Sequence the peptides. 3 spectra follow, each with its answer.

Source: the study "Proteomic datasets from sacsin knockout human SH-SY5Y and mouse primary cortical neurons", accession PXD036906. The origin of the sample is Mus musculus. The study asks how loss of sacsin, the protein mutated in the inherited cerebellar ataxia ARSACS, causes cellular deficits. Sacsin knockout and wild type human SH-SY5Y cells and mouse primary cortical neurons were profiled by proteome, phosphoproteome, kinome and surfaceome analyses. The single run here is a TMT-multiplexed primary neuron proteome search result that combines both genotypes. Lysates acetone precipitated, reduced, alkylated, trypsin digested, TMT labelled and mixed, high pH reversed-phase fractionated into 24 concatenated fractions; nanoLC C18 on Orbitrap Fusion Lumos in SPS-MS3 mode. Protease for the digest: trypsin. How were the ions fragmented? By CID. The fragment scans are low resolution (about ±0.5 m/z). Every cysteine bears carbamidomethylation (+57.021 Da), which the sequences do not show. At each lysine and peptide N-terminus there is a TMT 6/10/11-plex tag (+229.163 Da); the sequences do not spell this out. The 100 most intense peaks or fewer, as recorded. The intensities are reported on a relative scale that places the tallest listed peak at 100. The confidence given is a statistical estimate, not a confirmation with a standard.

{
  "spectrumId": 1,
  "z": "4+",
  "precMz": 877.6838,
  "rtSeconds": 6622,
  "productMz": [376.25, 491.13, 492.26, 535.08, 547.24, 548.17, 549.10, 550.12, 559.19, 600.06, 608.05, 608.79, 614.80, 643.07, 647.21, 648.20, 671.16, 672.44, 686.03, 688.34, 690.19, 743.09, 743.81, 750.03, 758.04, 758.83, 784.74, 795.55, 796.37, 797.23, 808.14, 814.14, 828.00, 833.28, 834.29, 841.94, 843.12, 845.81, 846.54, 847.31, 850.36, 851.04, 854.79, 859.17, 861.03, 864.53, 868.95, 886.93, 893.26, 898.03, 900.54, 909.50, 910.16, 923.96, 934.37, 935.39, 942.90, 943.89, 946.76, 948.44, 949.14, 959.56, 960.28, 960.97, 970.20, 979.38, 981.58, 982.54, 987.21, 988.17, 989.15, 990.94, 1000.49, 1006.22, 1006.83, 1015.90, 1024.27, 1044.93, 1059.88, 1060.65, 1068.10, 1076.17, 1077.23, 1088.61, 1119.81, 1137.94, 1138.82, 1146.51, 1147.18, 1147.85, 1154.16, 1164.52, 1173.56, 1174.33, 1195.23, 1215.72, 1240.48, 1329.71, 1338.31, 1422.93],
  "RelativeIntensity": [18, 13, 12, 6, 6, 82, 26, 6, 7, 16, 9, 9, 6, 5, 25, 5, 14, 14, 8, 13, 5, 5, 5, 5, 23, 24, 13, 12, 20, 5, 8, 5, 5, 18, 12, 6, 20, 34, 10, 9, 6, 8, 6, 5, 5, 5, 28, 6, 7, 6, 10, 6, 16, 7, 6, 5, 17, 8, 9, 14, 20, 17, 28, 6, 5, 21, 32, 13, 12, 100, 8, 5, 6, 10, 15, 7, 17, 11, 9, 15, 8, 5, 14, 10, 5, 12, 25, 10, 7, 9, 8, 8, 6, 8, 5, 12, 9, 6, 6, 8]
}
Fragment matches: y1 = 376.25, y2 = 491.13, y3 = 548.17, y4 = 647.21, y5 = 833.28, y6 = 934.37, y16^2 = 959.56, y17^2 = 988.17, b4 = 600.06, b5 = 671.16, b17^2 = 960.28, b18^2 = 1024.27, b19^2 = 1059.88, b20^2 = 1088.61, b22^2 = 1173.56, b22-H2O^2 = 1164.52, b15^2 or y14^2 = 845.81, b21^2 or y20-H2O^2 = 1137.94, y3 13C = 549.10, y4 13C = 648.20, y5 13C = 834.29, y6 13C = 935.39
Call: DPSAAPNEGFCSAGVQTEAGVADLTWVGDK
Probability correct: 99%
Other candidates: none
Precursor mass error: +0.9 ppm
Species: Mus musculus
Measured neutral mass: 3506.706 Da

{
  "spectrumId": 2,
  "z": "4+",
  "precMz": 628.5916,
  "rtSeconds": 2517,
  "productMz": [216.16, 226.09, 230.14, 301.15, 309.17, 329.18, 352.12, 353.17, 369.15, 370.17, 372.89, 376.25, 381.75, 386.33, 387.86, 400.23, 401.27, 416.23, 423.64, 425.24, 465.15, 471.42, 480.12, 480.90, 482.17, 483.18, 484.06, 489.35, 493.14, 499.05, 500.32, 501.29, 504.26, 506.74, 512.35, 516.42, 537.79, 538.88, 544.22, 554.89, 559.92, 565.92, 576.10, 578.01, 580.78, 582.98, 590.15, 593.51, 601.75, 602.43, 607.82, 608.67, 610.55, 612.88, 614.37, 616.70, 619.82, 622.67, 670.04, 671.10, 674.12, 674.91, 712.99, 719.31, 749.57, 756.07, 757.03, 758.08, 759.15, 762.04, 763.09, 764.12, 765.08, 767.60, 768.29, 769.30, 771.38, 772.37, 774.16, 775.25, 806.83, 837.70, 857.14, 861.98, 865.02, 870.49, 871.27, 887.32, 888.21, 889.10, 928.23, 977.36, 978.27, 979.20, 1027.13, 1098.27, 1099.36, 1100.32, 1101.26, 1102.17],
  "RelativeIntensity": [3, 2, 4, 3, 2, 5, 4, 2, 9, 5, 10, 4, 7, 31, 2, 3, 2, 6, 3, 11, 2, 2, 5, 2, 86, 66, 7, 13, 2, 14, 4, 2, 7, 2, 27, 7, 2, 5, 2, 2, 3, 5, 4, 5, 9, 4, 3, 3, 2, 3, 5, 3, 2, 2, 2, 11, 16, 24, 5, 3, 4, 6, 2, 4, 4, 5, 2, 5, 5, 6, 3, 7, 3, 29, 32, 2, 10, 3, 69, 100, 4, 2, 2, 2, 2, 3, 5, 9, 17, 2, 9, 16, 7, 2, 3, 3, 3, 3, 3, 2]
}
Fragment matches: y2 = 504.26, y5 = 771.38, y5^2 = 386.33, y7^2 = 499.05, y12^2 = 768.29, b4 = 590.15, b7^2 = 425.24, b8 = 977.36, b8^2 = 489.35, y5 13C = 772.37, b8 13C = 978.27
Call: SSSVTASQPPESQPQPGLQK
Probability correct: 90%
Other candidates: none
Precursor mass error: -0.4 ppm
Species: Mus musculus
Measured neutral mass: 2510.337 Da

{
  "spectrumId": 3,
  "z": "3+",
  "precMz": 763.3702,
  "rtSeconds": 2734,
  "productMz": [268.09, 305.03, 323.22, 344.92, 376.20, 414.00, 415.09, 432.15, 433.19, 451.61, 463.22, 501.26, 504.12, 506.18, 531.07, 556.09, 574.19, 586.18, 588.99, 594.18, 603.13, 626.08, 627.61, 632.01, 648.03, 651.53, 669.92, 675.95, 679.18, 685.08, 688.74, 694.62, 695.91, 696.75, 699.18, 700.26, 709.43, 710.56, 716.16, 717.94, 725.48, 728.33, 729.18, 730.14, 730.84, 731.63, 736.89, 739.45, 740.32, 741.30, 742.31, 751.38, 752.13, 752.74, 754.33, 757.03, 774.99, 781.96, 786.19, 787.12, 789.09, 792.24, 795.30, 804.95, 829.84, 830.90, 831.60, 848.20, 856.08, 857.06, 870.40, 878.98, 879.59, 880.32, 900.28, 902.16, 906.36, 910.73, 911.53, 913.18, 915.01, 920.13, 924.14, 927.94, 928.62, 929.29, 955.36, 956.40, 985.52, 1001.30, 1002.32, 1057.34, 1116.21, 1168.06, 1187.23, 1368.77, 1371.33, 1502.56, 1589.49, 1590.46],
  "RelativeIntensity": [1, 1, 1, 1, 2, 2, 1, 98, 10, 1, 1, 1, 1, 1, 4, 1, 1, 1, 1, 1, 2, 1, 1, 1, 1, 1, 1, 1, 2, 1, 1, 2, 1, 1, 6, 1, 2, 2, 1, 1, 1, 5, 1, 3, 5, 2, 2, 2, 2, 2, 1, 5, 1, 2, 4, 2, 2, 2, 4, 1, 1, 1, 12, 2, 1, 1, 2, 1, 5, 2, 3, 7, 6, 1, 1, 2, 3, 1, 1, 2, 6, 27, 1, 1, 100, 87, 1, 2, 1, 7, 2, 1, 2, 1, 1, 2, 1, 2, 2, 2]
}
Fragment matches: y3 = 432.15, y4 = 531.07, y6 = 699.18, y7 = 786.19, b13 = 1502.56, b14 = 1589.49, b14^2 = 795.30, b17^2 = 928.62, y14-H2O^2 = 741.30, b16-H2O^2 = 870.40, b17-H2O^2 = 920.13, a4 = 603.13, y3 13C = 433.19, y6 13C = 700.26, y7 13C = 787.12, b14 13C = 1590.46
Call: GPCSGTLVDANSNSPAVPCR
Probability correct: 90%
Other candidates: none
Precursor mass error: -0.0 ppm
Species: Mus musculus
Measured neutral mass: 2287.089 Da